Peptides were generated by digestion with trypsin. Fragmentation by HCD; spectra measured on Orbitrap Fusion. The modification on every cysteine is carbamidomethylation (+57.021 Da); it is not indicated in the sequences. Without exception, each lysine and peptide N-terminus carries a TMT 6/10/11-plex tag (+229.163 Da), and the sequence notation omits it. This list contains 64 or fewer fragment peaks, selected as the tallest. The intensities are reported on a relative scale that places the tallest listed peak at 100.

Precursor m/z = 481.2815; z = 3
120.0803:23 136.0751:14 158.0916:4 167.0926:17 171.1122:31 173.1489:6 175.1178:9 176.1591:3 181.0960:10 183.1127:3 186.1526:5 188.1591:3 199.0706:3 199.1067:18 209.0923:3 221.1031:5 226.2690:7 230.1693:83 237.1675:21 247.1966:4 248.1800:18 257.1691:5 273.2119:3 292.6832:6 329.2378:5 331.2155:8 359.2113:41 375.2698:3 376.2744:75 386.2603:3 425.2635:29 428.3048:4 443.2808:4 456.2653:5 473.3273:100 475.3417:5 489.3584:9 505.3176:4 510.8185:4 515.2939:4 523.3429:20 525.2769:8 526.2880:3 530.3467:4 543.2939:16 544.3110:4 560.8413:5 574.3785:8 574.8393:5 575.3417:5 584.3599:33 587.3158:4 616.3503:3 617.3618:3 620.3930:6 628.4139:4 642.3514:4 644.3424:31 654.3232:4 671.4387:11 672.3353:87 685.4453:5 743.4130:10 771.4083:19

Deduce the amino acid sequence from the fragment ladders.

For the precursor at m/z 481.2815 in charge state 3+, the neutral mass is 1440.823 Da.

y series, read from the C-terminus, beginning at water plus a proton (19.018):
y1 376.2744: +357.2566 = K(+229.16)
y2 473.3273: +97.0529 = P
y3 574.3785: +101.0512 = T
Last y ion to MH+: 867.45 = a gap, not read here

b ions read from the N-terminal end; the starting point is a proton (1.007):
b1 359.2113: +358.2040 = E with the terminal +229.16
b2 456.2653: +97.0540 = P
b3 543.2939: +87.0286 = S
b4 672.3353: +129.0414 = E
b5 771.4083: +99.0730 = V

b 771.4083 plus y 574.3785 differs from the neutral mass plus two protons by 97.05 = P

The spectrum matches EPSEVPTPK, whose calculated mass is 1440.823 Da.

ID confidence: 99%
Ion assignments:
171.1122	int. PT-CO
181.0960	int. PT-H2O
199.1067	int. PT
230.1693	tag ion
237.1675	y(2)++
331.2155	a(1)
359.2113	b(1)
376.2744	y(1)
456.2653	b(2)
473.3273	y(2)
543.2939	b(3)
574.3785	y(3)
644.3424	a(4)
654.3232	b(4)-H2O
672.3353	b(4)
743.4130	a(5)
771.4083	b(5)